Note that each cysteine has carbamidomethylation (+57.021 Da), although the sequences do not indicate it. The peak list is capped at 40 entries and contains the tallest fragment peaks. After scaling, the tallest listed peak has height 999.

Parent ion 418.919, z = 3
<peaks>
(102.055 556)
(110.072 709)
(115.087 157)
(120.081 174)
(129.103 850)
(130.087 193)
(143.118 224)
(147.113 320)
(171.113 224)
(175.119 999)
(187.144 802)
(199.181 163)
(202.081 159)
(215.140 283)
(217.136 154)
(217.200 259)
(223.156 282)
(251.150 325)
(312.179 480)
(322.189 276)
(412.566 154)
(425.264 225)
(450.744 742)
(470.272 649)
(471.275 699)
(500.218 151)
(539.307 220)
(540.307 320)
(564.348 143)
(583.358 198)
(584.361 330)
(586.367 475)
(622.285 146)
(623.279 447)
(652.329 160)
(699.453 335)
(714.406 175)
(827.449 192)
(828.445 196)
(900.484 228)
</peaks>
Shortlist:
1) KLIPEEEKIR: 60%
Observed mass: 1253.735 Da
Interpreted peaks:
<peaks>
(102.055 556) <imm E>
(110.072 709) <unassigned>
(115.087 157) <unassigned>
(120.081 174) <unassigned>
(129.103 850) <unassigned>
(130.087 193) <unassigned>
(143.118 224) <unassigned>
(147.113 320) <unassigned>
(171.113 224) <unassigned>
(175.119 999) <y1>
(187.144 802) <unassigned>
(199.181 163) <unassigned>
(202.081 159) <unassigned>
(215.140 283) <unassigned>
(217.136 154) <unassigned>
(217.200 259) <unassigned>
(223.156 282) <unassigned>
(251.150 325) <unassigned>
(312.179 480) <unassigned>
(322.189 276) <unassigned>
(412.566 154) <unassigned>
(425.264 225) <unassigned>
(450.744 742) <y7²⁺>
(470.272 649) <unassigned>
(471.275 699) <unassigned>
(500.218 151) <unassigned>
(539.307 220) <unassigned>
(540.307 320) <unassigned>
(564.348 143) <b5-NH3>
(583.358 198) <unassigned>
(584.361 330) <unassigned>
(586.367 475) <unassigned>
(622.285 146) <unassigned>
(623.279 447) <unassigned>
(652.329 160) <unassigned>
(699.453 335) <unassigned>
(714.406 175) <unassigned>
(827.449 192) <unassigned>
(828.445 196) <unassigned>
(900.484 228) <y7>
</peaks>
Probably mixed in: LRAEIENLHR [z=3] - 312.18 (y2), 425.26 (y3), 470.27 (b4), 539.31 (y4), 583.36 (b5)

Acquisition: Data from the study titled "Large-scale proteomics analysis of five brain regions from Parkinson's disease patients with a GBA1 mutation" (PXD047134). Organism: Homo sapiens. The sample: material: brain tissue; clinical group: idiopathic Parkinson's disease. The protease here was trypsin. Fragmentation was carried out by HCD, with Q Exactive HF as the instrument.